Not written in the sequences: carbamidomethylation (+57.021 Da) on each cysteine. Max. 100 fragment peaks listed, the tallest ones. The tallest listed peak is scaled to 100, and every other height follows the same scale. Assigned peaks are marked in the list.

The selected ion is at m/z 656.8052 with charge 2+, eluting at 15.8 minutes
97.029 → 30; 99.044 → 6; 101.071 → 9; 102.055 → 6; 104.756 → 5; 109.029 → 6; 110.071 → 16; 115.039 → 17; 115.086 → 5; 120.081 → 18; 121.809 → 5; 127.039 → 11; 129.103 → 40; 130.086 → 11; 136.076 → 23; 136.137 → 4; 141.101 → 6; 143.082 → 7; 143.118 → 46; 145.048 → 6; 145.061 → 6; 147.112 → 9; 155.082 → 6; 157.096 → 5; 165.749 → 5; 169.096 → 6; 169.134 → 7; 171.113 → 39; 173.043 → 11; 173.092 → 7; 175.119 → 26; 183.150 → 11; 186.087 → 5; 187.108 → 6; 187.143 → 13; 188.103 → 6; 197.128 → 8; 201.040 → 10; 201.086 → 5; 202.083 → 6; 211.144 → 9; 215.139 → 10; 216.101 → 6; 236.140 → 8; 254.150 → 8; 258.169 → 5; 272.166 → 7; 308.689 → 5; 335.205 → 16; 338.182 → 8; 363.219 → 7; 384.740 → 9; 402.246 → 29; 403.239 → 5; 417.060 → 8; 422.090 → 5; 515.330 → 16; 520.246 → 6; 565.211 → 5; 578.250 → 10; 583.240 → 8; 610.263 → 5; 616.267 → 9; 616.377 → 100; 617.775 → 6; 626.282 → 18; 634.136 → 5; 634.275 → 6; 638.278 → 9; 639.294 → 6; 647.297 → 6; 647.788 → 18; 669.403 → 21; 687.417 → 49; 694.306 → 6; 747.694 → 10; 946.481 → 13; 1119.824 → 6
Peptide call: no reliable match

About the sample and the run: Taxonomy: Plasmodium falciparum 3D7. Interaction partners of the Plasmodium falciparum RING-box protein Rbx1 were identified by Myc-Trap immunoprecipitation from parasites episomally expressing myc-tagged PfRbx1. Wild type D10 parasites processed the same way served as the control, with three experiments each. Recorded for this sample: treatment: Myc-Trap immunoprecipitation; extract: anti-Myc immunoprecipitate eluate. Digestion: trypsin. Spectra from Q Exactive HF, fragmentation method HCD.